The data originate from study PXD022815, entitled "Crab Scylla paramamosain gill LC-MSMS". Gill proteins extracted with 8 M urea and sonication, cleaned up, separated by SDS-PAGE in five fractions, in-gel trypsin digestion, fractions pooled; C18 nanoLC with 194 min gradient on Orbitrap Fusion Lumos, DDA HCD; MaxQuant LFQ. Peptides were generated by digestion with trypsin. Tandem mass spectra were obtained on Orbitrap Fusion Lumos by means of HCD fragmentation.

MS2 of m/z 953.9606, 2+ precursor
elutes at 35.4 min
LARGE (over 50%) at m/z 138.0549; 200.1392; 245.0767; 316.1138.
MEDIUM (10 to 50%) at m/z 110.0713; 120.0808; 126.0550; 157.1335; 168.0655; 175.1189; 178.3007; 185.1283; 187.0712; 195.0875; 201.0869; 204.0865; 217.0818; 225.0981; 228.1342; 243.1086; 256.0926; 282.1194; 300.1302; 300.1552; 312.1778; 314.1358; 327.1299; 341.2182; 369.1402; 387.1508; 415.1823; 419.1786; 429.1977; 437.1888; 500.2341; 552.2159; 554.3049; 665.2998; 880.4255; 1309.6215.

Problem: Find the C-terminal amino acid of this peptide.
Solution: Serine, written S.

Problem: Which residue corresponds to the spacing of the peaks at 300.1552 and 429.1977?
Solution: The step is 129.0425; glutamate (E) has residue mass 129.0426 and matches it.

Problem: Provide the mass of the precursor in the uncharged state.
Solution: In daltons, 1905.907, from (m/z − 1.00728) × 2.

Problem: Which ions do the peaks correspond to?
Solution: 110.0713 -> H immonium | 157.1335 -> a2 | 185.1283 -> b2 | 225.0981 -> y2-H2O | 243.1086 -> y2 | 282.1194 -> y3-H2O | 300.1302 -> y3 | 300.1552 -> b3 | 316.1138 -> int(ADE) | 387.1508 -> int(ADEA) | 415.1823 -> int(DEAV) | 419.1786 -> y4-H2O | 429.1977 -> b4 | 437.1888 -> y4 | 500.2341 -> b5 | 552.2159 -> y5 | 665.2998 -> y6

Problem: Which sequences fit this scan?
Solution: LADEAVASGSELVLDHGHS, 0.99

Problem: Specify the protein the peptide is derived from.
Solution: Tyrosinase copper-binding domain-containing protein (O3P69_004988, A0AAW0UDF1), residues 552 to 570; it is shared, with other genes numbering 1.

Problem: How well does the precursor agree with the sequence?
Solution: m/z calculated: 953.9607. Resulting error: -0.1 ppm.

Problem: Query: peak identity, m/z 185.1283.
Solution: At m/z 185.1283: b2, corresponding to the first 2 residues (LA), charge 1+.

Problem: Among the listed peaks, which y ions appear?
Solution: y2, y3, y4, y5 and y6.